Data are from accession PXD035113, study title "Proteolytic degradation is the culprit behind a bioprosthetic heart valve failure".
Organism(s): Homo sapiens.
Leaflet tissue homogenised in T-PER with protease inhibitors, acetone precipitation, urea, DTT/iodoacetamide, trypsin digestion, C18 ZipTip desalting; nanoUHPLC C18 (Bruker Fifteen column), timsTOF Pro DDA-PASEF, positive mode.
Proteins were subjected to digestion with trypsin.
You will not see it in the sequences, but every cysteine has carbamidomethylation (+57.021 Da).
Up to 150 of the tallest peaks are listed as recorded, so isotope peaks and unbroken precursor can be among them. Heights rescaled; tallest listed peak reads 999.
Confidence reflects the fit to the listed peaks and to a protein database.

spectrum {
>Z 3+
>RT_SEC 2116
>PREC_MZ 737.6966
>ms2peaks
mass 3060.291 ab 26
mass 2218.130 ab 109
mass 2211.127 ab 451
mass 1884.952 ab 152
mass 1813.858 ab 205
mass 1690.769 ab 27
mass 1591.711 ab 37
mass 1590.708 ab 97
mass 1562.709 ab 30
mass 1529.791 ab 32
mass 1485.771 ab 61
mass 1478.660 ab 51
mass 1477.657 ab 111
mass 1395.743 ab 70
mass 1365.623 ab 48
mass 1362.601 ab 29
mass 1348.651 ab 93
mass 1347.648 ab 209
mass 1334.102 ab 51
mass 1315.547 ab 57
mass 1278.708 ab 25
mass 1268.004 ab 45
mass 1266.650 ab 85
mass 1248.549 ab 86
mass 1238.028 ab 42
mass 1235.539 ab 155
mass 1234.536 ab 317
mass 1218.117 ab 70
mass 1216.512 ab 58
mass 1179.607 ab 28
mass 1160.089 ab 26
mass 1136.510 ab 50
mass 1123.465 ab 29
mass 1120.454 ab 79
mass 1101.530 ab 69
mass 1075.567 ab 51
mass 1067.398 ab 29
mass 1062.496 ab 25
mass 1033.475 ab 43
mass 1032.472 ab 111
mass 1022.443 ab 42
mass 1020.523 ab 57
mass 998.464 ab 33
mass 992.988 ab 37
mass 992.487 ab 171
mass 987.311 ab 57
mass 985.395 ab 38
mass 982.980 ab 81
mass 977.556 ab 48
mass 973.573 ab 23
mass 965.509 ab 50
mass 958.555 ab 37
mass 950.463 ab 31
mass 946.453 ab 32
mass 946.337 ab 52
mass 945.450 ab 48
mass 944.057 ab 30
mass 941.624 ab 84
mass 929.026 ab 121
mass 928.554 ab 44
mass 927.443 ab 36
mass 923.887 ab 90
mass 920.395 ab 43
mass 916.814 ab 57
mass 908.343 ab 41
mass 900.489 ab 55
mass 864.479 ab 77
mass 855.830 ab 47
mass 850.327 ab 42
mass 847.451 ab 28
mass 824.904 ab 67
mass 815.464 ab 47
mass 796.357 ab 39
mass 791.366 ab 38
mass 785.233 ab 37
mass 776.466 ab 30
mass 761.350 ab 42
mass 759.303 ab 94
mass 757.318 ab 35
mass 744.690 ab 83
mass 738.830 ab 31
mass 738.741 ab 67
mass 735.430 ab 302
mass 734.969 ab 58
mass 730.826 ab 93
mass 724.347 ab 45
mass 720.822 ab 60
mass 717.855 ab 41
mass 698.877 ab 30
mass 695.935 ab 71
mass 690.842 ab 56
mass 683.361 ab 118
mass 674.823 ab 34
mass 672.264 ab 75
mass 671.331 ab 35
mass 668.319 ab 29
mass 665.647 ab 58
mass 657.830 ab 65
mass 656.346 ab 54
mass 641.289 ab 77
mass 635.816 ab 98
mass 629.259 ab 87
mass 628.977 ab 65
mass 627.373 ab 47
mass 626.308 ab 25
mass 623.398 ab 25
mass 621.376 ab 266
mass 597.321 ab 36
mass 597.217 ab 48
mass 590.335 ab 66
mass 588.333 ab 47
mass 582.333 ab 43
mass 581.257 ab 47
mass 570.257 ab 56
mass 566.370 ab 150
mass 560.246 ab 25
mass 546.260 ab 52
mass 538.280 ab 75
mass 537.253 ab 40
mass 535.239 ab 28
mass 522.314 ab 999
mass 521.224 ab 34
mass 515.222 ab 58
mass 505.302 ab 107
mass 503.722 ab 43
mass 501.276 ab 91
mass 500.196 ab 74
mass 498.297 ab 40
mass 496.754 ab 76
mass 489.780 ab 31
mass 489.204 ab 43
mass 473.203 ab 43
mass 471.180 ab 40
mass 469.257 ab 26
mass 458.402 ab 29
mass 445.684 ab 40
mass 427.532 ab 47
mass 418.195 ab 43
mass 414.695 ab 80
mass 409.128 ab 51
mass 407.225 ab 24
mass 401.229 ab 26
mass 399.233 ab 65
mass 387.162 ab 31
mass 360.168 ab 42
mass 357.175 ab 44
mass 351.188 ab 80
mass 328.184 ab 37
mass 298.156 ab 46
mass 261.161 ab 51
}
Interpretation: DLVAFHDFSSDLENVPHLR [0.90]
Mods: none
Formula: C99H147N27O31
Monoisotopic mass: 2210.0756 Da
Matched intensity: 34%
Neutral mass: 2210.068 Da
Peptide ends: one end was not made by the enzyme
Peaks accounted for: 328.18: b3, 399.23: b4, 522.31: y4, 538.28: y9-NH3++, 621.38: y5, 683.36: b6, 735.43: y6, 824.90: y14-NH3++, 847.45: y7-NH3, 864.48: y7, 927.44: b8-H2O, 945.45: b8, 946.45: b8 iso1, 977.56: y8, 982.98: y17-H2O++, 1032.47: b9, 1033.48: b9 iso1, 1075.57: y9-NH3, 1179.61: y10, 1216.51: b11-H2O, 1234.54: b11, 1235.54: b11 iso1, 1266.65: y11, 1347.65: b12, 1348.65: b12 iso1, 1562.71: a14, 1590.71: b14, 1591.71: b14 iso1